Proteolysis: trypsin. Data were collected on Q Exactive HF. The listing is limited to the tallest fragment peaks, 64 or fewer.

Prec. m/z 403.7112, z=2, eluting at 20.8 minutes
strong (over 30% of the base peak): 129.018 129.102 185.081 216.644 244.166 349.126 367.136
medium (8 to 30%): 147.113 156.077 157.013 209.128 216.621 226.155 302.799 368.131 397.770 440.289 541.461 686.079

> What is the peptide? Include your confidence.
* NDHPVPK, 0.90

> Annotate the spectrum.
y1-H2O 129.102, y1 147.113, y2-H2O 226.155, y2 244.166, b3-H2O 349.126, b3 367.136, y4 440.289

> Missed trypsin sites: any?
No missed cleavages.

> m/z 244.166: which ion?
The annotation at m/z 244.166 is y2, which stands for the last 2 residues (PK), charge 1+.